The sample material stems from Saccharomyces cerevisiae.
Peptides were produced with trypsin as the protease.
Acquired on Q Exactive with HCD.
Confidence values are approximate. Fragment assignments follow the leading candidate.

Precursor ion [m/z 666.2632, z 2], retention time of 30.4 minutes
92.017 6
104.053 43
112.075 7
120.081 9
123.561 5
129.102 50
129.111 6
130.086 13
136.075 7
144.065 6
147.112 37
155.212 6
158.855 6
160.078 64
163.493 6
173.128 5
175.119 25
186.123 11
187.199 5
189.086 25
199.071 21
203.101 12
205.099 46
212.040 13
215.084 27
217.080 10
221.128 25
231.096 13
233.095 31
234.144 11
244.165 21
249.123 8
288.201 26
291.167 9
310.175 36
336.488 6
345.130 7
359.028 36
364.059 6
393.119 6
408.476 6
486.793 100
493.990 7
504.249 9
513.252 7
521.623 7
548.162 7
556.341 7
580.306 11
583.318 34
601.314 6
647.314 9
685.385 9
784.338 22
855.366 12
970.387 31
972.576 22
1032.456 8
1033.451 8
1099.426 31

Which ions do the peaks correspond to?
147.112 is y1 +K, 310.175 is y2 +Y, 580.306 is y5 +NGV, 855.366 is y7 +C[Carbamidomethyl]D, 970.387 is y8 +D, 1099.426 is y9 +E, 233.095 is b2 +MT, 129.102 is y1-H2O, 130.086 is y1-NH3, 215.084 is b2-H2O, 205.099 is a2, 104.053 is imm. M, 136.075 is imm. Y

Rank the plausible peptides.
MTEDC[Carbamidomethyl]DNGVYK
ID confidence: high, 99%